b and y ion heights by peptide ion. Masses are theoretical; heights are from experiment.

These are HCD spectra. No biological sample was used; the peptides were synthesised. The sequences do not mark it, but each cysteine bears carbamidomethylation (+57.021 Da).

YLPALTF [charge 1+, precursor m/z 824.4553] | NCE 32
166.086	90	y1
267.134	240	y2
277.155	300	b2
374.207	170	b3
380.218	120	y3
445.245	599	b4
548.308	999	y5
558.329	160	b5

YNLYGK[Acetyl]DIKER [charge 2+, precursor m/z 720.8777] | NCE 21
175.119	170	y1
278.114	979	b2
304.162	170	y2
391.198	739	b3
432.257	210	y3
444.251	50	y7(2+)
525.783	280	y8(2+)
545.341	270	y4
554.261	130	b4
582.325	959	y9(2+)
611.282	30	b5
639.346	430	y10(2+)
660.367	270	y5
781.388	100	b6
830.473	150	y6
887.495	999	y7
896.415	180	b7
1009.499	60	b8
1050.558	899	y8
1137.594	20	b9
1163.642	280	y9

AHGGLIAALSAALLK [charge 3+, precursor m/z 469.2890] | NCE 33
147.113	110	y1
209.103	140	b2
260.197	240	y2
266.125	30	b3
275.161	20	b6(2+)
301.697	20	y6(2+)
310.679	70	b7(2+)
323.146	100	b4
346.198	40	b8(2+)
358.239	40	y7(2+)
373.281	130	y3
436.230	639	b5
444.318	180	y4
446.256	10	b10(2+)
515.355	260	y5
549.314	559	b6
602.387	999	y6
620.352	669	b7
691.389	549	b8
715.471	350	y7
786.508	180	y8
804.473	20	b9
857.545	70	y9

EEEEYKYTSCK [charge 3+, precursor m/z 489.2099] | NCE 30
147.113	250	y1
197.591	20	y3(2+)
248.115	30	y4(2+)
259.092	340	b2
307.143	240	y2
329.647	50	y5(2+)
388.135	40	b3
393.694	390	y6(2+)
394.175	509	y3
475.226	599	y7(2+)
495.223	759	y4
539.747	320	y8(2+)
604.269	579	y9(2+)
658.286	999	y5
668.790	100	y10(2+)
786.381	160	y6
949.445	110	y7

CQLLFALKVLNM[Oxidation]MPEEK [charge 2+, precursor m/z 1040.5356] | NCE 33
147.113	70	y1
276.155	180	y2
289.096	739	b2
402.181	999	b3
502.251	729	y4
515.265	300	b4
633.291	90	y5
662.333	70	b5
733.370	230	b6
780.327	70	y6
846.454	110	b7
894.370	150	y7
896.491	30	y15(2+)
1007.454	140	y8
1073.618	130	b9
1106.522	160	y9
1186.702	90	b10
1234.617	160	y10
1347.701	90	y11
1418.738	110	y12
1565.807	80	y13

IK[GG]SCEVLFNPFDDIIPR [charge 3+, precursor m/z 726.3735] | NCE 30
175.119	40	y1
272.172	360	y2
356.229	50	b2
366.671	60	b5(2+)
385.256	130	y3
416.205	140	b6(2+)
443.261	30	b3
472.747	80	b7(2+)
486.761	709	y8(2+)
498.340	170	y4
543.783	90	y9(2+)
546.281	40	b8(2+)
603.292	40	b4
613.367	210	y5
728.394	350	y6
732.334	240	b5
831.403	599	b6
875.462	250	y7
944.487	460	b7
972.515	999	y8
1086.558	260	y9
1091.555	110	b8
1205.598	80	b9
1233.626	110	y10
1346.710	20	y11

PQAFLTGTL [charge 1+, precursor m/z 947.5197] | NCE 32
226.119	679	b2
233.150	20	y2
290.171	10	y3
297.156	999	b3
391.219	30	y4
444.224	599	b4
504.303	20	y5
557.308	140	b5
651.371	10	y6
658.356	50	b6
715.377	30	b7
816.425	20	b8

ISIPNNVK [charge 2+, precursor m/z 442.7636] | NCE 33
147.113	80	y1
201.123	190	b2
246.181	20	y2
286.164	70	y5(2+)
342.706	10	y6(2+)
360.224	90	y3
474.267	80	y4
571.320	999	y5
684.404	140	y6
771.436	200	y7

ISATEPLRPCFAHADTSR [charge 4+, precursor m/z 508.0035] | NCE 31
175.119	90	y1
201.123	160	b2
343.664	160	y6(2+)
363.199	110	y3
379.183	40	y7(2+)
478.226	80	y4
509.921	380	y13(3+)
549.263	190	y5
552.935	90	y14(3+)
563.290	20	b10(2+)
581.259	80	y10(2+)
586.618	280	y15(3+)
589.954	20	b16(3+)
610.297	460	y16(3+)
618.965	20	b17(3+)
639.307	529	y17(3+)
659.309	20	y11(2+)
686.322	120	y6
715.852	30	y12(2+)
757.359	20	y7
764.378	999	y13(2+)
828.899	240	y14(2+)
879.423	320	y15(2+)
914.942	20	y16(2+)
1161.511	20	y10

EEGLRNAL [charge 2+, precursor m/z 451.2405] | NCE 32
132.102	310	y1
203.139	70	y2
259.092	40	b2
473.283	250	y4
585.299	20	b5
586.367	80	y5
643.389	999	y6
699.342	40	b6
770.379	50	b7
772.431	90	y7

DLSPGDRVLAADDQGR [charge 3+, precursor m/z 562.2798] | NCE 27
229.118	220	b2
316.150	100	b3
360.199	60	y3
475.226	50	y4
550.794	20	y10(2+)
590.253	50	y5
608.307	10	y11(2+)
636.818	100	y12(2+)
661.290	60	y6
685.345	999	y13(2+)
728.861	719	y14(2+)
732.327	60	y7
840.421	10	b8

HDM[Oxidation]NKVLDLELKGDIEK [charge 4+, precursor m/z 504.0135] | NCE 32
147.113	340	y1
253.093	270	b2
268.160	20	y7(3+)
276.155	100	y2
321.637	100	b5(2+)
345.195	50	y6(2+)
371.171	70	b6(2+)
389.239	190	y3
400.129	50	b3
401.737	200	y7(2+)
427.713	20	b7(2+)
466.258	100	y8(2+)
522.800	470	y9(2+)
541.769	20	b9(2+)
561.288	619	y5
580.314	699	y10(2+)
636.856	999	y11(2+)
642.266	110	b5
662.832	30	b11(2+)
686.390	120	y12(2+)
689.383	330	y6
741.335	70	b6
802.467	300	y7
812.904	30	b14(2+)
854.419	30	b7
931.509	190	y8
1044.594	80	y9
1159.620	80	y10
1272.705	30	y11

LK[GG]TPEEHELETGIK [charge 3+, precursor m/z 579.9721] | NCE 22
147.113	90	y1
356.229	180	b2
418.266	50	y4
457.277	90	b3
463.751	100	y8(2+)
475.241	120	b7(2+)
528.272	210	y9(2+)
539.762	140	b8(2+)
547.309	30	y5
596.304	50	b9(2+)
641.320	260	y11(2+)
660.393	120	y6
683.372	90	b5
691.844	999	y12(2+)
711.349	30	b11(2+)
739.860	100	b12(2+)
789.435	120	y7
796.402	90	b13(2+)
812.415	70	b6
812.912	170	y13(2+)

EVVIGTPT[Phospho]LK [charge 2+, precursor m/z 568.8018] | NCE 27
147.113	50	y1
229.118	649	b2
260.197	50	y2
328.187	470	b3
405.212	70	y7(2+)
441.271	80	b4
454.746	60	y8(2+)
538.264	240	y4
639.311	130	y5
696.333	999	y6
809.417	849	y7
908.485	689	y8